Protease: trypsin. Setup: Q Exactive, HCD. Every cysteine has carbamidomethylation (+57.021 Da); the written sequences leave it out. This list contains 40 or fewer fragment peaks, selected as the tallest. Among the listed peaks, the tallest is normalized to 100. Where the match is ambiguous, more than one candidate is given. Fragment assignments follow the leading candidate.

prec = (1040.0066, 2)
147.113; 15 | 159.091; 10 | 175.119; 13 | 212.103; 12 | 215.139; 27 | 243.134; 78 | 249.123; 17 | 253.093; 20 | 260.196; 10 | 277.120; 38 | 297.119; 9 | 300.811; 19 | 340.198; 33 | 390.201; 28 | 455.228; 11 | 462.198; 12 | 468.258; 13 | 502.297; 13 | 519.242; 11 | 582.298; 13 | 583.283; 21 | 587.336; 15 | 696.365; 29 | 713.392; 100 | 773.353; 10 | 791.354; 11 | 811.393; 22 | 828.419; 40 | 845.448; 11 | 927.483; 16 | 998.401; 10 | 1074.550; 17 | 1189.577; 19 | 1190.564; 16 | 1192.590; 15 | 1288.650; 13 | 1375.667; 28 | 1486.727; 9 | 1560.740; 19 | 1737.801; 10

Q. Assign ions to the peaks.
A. 212.103 -> internal PN, 215.139 -> a2, 243.134 -> b2, 249.123 -> internal EF-CO, 277.120 -> internal EF, 340.198 -> internal PNK, 390.201 -> b3, 462.198 -> internal FEGQ, 502.297 -> y4, 519.242 -> b4, 582.298 -> internal PNKQN, 696.365 -> y6-NH3, 713.392 -> y6, 791.354 -> b7, 811.393 -> y7-NH3, 828.419 -> y7, 927.483 -> y8, 1074.550 -> y9, 1189.577 -> y10, 1288.650 -> y11, 1375.667 -> y12, 1486.727 -> y13-NH3

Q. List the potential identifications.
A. IEFEGQSVDFVDPNKQNL (prob. 0.99)

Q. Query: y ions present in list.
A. y4, y6, y7, y8, y9, y10, y11 and y12.

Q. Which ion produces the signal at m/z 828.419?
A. The peak at m/z 828.419 is the ion y7, which here means the last 7 residues (DPNKQNL), charge 1+.

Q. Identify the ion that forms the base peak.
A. The signal at m/z 713.392 is annotated y6: the last 6 residues (PNKQNL), charge 1+.

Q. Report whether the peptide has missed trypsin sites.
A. 1, after K15.